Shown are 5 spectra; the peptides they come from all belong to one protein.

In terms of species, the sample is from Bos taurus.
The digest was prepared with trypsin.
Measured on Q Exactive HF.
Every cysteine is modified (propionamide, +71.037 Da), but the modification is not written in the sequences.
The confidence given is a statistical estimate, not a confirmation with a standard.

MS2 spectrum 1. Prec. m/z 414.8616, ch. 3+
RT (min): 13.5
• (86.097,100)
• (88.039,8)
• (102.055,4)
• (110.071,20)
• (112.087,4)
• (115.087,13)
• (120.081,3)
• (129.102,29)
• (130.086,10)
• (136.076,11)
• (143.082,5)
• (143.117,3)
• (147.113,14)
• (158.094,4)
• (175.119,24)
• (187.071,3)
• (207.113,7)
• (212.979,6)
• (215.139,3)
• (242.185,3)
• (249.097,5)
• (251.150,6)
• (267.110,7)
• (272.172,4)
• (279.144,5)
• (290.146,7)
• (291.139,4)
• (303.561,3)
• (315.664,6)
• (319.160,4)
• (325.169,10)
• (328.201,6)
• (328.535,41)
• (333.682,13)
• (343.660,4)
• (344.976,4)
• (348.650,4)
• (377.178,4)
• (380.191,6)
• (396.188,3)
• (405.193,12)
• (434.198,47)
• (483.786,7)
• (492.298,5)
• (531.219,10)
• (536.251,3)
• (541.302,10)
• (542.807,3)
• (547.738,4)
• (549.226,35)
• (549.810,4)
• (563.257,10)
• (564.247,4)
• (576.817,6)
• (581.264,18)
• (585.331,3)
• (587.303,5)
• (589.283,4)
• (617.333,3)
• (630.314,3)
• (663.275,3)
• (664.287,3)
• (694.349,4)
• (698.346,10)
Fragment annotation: 175.119 y1 +R | 290.146 y2 +D | 377.178 y3 +S | 434.198 y4 +G | 549.226 y5 +D | 380.191 b3 +IEH | 581.264 b5 +SN | 291.139 b5(2+) | 694.349 b6 +L | 405.193 b7(2+) +D | 158.094 y1-NH3 | 531.219 y5-H2O | 563.257 b5-H2O | 564.247 b5-NH3 | 396.188 b7-H2O(2+) | 215.139 a2 | 249.097 int EH-H2O | 267.110 int EH | 86.097 imm(L/I) | 88.039 imm(D) | 102.055 imm(E) | 110.071 imm(H) | 112.087 imm(R-NH3)
Likeliest peptide: IEHSNLDGSDR - almost certain, 99%

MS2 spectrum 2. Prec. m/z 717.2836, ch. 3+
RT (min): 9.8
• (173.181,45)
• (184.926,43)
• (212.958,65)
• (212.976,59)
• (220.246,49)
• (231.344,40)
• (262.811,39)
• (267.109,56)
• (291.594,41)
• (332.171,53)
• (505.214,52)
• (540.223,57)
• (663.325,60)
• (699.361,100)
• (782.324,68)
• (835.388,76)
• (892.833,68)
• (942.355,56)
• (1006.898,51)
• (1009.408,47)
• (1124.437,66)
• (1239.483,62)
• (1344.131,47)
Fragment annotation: 663.325 y6 | 332.171 y6(2+) | 835.388 y8 +GD | 1009.408 y9 +C | 505.214 y9(2+) | 1124.437 y10 +D | 1239.483 y11 +D | 892.833 y15(2+) | 942.355 y16(2+) +V | 1006.898 y17(2+) +E | 267.109 b2 +HE | 540.223 b4 +VC | 782.324 b6 +NQ
Likeliest peptide: HEVCNQEDDCGDGSDEKK - almost certain, 99%

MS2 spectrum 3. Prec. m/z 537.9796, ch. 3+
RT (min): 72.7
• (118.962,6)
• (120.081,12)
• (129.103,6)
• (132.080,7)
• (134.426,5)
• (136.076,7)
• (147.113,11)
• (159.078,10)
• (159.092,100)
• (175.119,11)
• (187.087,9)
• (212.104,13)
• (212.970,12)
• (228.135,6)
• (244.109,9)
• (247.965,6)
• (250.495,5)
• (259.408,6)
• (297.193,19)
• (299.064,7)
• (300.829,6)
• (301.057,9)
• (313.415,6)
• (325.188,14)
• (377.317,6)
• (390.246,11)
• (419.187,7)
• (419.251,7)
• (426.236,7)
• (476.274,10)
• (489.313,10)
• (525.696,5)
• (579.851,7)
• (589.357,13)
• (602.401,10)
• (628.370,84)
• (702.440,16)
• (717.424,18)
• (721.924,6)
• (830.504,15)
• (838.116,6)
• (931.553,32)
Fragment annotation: 175.119 y1 +R | 390.246 y3 +SK | 489.313 y4 +V | 602.401 y5 +L | 717.424 y6 +D | 830.504 y7 +L | 931.553 y8 +T | 579.851 y11(2+) +GGI | 628.370 y12(2+) +P | 419.251 y12(3+) | 212.104 int PGG | 228.135 int GGI | 244.109 int GW | 325.188 int PGGI | 426.236 int PGGIT | 159.092 imm(W)
Likeliest peptide: LGWPGGITLDLVSKR - almost certain, 99%

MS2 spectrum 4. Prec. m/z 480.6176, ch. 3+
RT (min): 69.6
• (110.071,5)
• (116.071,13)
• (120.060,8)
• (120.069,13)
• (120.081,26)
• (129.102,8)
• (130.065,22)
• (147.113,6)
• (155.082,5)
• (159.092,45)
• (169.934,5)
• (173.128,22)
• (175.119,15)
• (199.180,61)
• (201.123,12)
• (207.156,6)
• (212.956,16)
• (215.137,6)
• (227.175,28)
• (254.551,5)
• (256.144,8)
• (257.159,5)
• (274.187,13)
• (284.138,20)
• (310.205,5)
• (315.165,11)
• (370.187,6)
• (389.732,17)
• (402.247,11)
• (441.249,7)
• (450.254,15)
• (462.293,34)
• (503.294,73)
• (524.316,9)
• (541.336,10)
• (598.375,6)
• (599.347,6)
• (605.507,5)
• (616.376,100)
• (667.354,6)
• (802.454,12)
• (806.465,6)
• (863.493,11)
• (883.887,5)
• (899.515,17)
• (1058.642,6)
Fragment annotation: 175.119 y1 +R | 274.187 y2 +V | 402.247 y3 +Q | 503.294 y4 +T | 616.376 y5 +L | 802.454 y6 +W | 899.515 y7 +P | 450.254 y7(2+) | 227.175 b2 +LL | 541.336 b5 +TVN | 257.159 y2-NH3 | 598.375 y5-H2O | 599.347 y5-NH3 | 441.249 y7-H2O(2+) | 524.316 b5-NH3 | 806.465 b7-H2O | 199.180 a2 | 173.128 int TV-CO | 201.123 int TV | 215.137 int LT | 256.144 int PW-CO | 284.138 int PW | 315.165 int TVN | 159.092 imm(W)
Likeliest peptide: LLTVNPWLTQVR - almost certain, 99%

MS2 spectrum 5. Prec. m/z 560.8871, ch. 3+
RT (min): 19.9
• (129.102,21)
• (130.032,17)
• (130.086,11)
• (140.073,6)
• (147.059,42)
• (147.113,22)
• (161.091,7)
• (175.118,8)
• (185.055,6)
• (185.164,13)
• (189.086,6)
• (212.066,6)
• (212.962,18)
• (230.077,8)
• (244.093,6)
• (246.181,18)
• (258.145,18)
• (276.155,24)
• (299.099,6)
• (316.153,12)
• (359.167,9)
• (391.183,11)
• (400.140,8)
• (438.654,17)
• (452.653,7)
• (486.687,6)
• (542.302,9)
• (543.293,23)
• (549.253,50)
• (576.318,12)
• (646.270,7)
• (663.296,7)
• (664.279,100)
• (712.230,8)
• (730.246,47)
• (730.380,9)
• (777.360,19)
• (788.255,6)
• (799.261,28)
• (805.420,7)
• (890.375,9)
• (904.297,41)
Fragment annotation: 147.113 y1 +K | 276.155 y2 +E | 391.183 y3 +D | 549.253 y5 +GT | 664.279 y6 +D | 777.360 y7 +L | 730.246 b6 | 904.297 b7 +C | 452.653 b7(2+) | 129.102 y1-H2O | 130.086 y1-NH3 | 258.145 y2-H2O | 646.270 y6-H2O | 712.230 b6-H2O | 147.059 a1 | 161.091 int ST-CO | 189.086 int ST
Likeliest peptide: CDHSTDCLDGTDEK - almost certain, 99%

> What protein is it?
Low-density lipoprotein receptor-related protein 2 (LRP2, F1N6H1).